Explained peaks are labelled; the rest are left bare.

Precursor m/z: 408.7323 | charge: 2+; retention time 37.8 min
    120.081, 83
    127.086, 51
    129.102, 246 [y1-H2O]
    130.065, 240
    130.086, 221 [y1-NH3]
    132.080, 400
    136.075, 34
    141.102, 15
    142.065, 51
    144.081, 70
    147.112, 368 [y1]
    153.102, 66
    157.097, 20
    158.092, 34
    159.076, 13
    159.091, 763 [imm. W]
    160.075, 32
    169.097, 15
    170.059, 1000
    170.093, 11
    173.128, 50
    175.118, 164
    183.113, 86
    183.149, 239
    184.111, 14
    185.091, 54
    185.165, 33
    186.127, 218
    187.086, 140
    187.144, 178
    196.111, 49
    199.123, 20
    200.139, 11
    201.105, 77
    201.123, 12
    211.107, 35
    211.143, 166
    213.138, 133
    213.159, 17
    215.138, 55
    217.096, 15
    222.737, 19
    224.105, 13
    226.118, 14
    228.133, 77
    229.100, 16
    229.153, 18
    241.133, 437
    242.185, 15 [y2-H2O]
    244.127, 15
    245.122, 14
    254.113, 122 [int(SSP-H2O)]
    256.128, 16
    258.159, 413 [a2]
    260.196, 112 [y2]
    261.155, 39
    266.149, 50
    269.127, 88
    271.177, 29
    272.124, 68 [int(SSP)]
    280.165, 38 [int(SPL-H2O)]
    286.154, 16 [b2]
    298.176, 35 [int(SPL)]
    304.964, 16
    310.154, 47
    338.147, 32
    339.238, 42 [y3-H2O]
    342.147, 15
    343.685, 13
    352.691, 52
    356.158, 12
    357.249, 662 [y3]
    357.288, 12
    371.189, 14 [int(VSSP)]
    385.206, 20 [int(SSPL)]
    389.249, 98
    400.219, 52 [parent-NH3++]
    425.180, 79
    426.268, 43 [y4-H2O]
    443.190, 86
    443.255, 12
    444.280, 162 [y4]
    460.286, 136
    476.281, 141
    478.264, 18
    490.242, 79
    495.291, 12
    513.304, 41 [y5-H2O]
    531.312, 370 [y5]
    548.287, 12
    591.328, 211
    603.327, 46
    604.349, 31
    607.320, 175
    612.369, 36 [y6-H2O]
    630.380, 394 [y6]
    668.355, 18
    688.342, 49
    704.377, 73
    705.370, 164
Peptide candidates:
1. WVSSPLK | 99%
Formula: C39H61N9O10 | Monoisotopic mass: 815.4541 Da | Error: -5.0 ppm | Explained intensity: 40% | Cleavages seen: 6 of 6

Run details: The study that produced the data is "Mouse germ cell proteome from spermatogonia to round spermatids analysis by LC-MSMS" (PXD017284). In terms of species, the sample is from Mus musculus. Sample conditions: material: male germ cells; fraction: fraction 5. The peptides come from proteins digested with trypsin. Spectra were acquired by HCD fragmentation; the instrument was Q Exactive HF.